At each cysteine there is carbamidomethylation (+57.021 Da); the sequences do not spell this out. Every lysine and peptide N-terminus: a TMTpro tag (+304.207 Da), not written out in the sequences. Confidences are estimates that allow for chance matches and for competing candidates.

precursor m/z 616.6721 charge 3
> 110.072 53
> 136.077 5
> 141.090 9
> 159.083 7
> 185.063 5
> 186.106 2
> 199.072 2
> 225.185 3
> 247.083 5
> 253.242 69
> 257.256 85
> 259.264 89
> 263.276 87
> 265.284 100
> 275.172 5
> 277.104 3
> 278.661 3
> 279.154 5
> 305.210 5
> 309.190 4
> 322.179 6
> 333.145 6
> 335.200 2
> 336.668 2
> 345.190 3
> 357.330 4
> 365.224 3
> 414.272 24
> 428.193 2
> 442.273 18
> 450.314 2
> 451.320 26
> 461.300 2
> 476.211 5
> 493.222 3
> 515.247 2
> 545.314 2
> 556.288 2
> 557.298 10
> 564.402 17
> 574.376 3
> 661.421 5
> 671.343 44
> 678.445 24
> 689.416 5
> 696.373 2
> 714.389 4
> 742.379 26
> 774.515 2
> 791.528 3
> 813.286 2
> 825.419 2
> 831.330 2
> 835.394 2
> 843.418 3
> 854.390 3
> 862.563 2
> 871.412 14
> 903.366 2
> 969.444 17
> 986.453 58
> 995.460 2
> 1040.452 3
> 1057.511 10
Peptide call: HDNAEDALNLK
ID confidence: 99%
Matched intensity: 37%; Bonds covered: 10 of 10; Source protein: Leucine-rich PPR motif-containing protein, mitochondrial (Lrpprc, G3GV47); Position in protein: 723-733; Taxon: Cricetulus griseus; Order not fixed by the main ion series: none
Interpreted peaks: 451.32 -> y1 | 564.40 -> y2 | 678.45 -> y3 | 791.53 -> y4 | 862.56 -> y5 | 442.27 -> b1 | 557.30 -> b2 | 279.15 -> b2 2+ | 671.34 -> b3 | 742.38 -> b4 | 871.41 -> b5 | 986.45 -> b6 | 661.42 -> y3-NH3 | 545.31 -> y7-NH3 2+ | 854.39 -> b5-NH3 | 1040.45 -> b7-NH3 | 414.27 -> a1 | 714.39 -> a4 | 110.07 -> H immonium

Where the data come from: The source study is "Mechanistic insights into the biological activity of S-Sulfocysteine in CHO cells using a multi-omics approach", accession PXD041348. Organism: Cricetulus griseus. Conditions of this sample: run type: fraction series; strain: CHO-K1 GS; material: cells; extract: tryptic peptides, high pH reversed-phase fraction; fraction: fraction 2. The peptides come from proteins digested with trypsin. The mass spectrometer was timsTOF Pro.